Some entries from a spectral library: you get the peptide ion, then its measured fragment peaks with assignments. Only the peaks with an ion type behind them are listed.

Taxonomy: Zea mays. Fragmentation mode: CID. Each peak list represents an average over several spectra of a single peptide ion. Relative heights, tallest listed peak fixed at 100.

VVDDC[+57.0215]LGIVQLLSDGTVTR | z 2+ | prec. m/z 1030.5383
276.161 : 13 "y2", 375.228 : 6 "y3", 429.194 : 6 "b4"
490.156 : 7 "internal-VDDC[+57.0215]", 533.297 : 19 "y5", 561.218 : 10 "a5"
589.218 : 21 "b5", 648.327 : 9 "y6", 674.304 : 12 "a6"
702.301 : 40 "b6", 735.354 : 100 "y7", 759.327 : 28 "b7"
844.417 : 16 "a8", 848.433 : 48 "y8", 849.449 : 16 "y8+i"
854.407 : 15 "b8-H2O", 872.405 : 68 "b8", 961.519 : 38 "y9"
971.483 : 44 "b9", 1021.530 : 7 "precursor-H2O^2", 1022.022 : 13 "precursor-NH3^2"
1072.565 : 15 "y10-NH3", 1089.579 : 59 "y10", 1188.647 : 52 "y11"
1212.610 : 11 "b11", 1358.760 : 24 "y13", 1359.744 : 21 "y13+i"
Match confidence: 0.99